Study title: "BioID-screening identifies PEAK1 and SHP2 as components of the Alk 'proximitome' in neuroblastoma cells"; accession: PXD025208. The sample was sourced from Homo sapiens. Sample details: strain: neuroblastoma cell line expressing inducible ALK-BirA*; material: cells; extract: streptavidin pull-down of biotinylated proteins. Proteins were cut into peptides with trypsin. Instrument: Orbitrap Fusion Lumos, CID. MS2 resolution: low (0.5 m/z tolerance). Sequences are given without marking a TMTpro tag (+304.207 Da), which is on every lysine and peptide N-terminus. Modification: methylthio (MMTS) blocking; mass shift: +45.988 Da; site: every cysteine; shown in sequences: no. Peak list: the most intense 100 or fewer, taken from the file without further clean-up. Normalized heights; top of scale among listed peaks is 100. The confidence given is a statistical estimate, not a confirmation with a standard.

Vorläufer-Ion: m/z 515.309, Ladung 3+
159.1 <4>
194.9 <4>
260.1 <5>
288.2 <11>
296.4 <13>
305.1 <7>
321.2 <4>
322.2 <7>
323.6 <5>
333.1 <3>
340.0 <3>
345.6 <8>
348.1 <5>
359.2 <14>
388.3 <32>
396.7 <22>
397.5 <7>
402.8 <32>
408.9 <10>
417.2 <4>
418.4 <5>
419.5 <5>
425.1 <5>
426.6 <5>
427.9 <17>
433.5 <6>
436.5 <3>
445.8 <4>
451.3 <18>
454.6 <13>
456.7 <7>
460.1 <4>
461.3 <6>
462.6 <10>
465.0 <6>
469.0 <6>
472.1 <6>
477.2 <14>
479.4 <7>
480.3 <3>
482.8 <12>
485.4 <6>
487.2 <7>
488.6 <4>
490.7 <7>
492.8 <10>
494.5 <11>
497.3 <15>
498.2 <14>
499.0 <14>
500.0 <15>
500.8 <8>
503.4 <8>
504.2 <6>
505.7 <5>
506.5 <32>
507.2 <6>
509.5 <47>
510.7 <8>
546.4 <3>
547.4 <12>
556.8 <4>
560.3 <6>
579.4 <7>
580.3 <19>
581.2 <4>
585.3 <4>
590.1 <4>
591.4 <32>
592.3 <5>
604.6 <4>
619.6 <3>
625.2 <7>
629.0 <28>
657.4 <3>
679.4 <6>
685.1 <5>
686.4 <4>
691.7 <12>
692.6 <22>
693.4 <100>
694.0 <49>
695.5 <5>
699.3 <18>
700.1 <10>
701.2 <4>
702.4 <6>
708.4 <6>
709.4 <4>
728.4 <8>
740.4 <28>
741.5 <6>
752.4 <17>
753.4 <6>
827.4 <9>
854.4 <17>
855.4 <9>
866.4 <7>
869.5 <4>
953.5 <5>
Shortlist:
1) EIFRNEK (prob. 55%)
Measured neutral mass: 1542.905 Da
Ions assigned:
- 451.3: y(1)
- 482.8: b(5)^2+
- 509.5: precursor-18^3+
- 580.3: y(2)
- 581.2: y(2) 13C
- 694.0: y(3) or b(3)